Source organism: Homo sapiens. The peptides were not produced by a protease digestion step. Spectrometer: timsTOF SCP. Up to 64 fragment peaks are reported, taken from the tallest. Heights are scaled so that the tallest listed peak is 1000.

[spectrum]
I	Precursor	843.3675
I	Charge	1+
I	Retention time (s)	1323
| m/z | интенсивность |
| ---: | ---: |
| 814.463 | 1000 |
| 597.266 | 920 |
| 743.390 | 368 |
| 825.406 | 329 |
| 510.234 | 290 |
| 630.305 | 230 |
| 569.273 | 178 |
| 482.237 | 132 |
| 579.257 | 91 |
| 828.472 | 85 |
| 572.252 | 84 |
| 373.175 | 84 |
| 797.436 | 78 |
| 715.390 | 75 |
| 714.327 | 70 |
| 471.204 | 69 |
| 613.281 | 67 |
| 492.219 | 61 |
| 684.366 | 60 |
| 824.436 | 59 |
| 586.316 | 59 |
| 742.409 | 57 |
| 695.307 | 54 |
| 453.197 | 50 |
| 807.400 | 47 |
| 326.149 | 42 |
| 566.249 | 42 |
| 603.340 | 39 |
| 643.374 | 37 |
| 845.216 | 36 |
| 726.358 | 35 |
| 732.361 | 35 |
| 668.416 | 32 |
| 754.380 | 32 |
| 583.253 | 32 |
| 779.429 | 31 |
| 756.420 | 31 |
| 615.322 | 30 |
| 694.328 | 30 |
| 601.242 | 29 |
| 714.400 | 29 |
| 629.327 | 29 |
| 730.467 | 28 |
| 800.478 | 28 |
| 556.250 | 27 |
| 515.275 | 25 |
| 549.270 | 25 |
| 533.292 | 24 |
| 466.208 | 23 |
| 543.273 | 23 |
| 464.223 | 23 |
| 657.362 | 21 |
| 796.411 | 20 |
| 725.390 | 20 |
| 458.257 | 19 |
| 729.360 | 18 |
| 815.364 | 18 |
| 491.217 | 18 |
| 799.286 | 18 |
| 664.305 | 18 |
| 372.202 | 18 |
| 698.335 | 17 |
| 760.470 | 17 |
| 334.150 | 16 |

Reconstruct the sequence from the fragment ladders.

Since the precursor at m/z 843.3675 has charge 1+, its neutral mass is 842.360 Da.

With water plus a proton (19.018) as the starting point, the y ladder from the C-terminus reads:
y ion 334.150: +315.132 = tentatively E + W, order unknown
y ion 471.204: +137.054 = H
y ion 572.252: +101.048 = T
y ion 714.327: +142.075 = a mass that would fit A + A
Step from the final y ion to the whole peptide (MH+): 129.04 = a mass that would fit E

The b series goes from the N-terminus, and its starting value is a proton (1.007):
b ion 373.175: +372.168 = a mass that would fit W + W
b ion 510.234: +137.059 = H
b ion 597.266: +87.032 = S
b ion 694.328: +97.062 = P
Gap between the last b ion and the whole peptide (MH+, less water): 131.03 = M

These singly charged ions give only part of the sequence: <gap 129.04><gap 142.075>THSPM.

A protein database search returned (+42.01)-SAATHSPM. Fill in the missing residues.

The gap of 129.04 is (+42.01)-S, calculated 129.043.
The gap of 142.075 is AA, calculated 142.074.
The whole peptide comes to 842.359 Da, against 842.360 measured.

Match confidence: 99%
Fragment matches: y3 334.15, y4 471.20, y5 572.25, y7 714.33, b4 373.18, b5 510.23, b6 597.27, b7 694.33, y4-H2O 453.20, b5-H2O 492.22, b6-H2O 579.26, a5 482.24, a6 569.27, internal THS 326.15